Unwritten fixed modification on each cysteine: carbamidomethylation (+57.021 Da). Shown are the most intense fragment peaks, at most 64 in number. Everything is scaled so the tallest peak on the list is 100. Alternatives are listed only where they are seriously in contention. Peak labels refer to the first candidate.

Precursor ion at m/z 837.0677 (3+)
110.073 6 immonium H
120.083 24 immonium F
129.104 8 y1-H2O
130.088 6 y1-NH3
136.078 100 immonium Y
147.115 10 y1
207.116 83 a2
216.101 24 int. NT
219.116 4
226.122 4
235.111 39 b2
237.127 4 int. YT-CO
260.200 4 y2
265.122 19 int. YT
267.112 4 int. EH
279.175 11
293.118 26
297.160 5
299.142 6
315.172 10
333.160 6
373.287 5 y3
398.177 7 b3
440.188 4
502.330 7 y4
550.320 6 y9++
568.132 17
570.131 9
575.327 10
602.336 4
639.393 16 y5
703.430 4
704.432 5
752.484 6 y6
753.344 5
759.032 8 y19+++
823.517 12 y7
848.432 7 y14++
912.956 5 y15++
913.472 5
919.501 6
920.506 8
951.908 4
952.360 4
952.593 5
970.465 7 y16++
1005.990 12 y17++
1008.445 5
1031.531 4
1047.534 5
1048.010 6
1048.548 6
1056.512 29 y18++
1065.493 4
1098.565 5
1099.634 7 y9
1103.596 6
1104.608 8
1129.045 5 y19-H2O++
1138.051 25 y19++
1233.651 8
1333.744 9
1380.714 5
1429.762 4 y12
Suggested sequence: AYYTADEHENTDFEAIHELIK (high, 99%)
Explained intensity: 68%; Protein match: Ribosomal protein L11 methyltransferase (prmA, A0A1D2L8J4); Species: Brochothrix thermosphacta

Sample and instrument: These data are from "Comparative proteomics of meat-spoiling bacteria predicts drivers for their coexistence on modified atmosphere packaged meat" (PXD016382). Recorded for this sample: material: bacterial cells; medium: meat simulation medium; time: exponential growth phase. Protein cleavage by trypsin. Instrument: Q Exactive HF-X, HCD.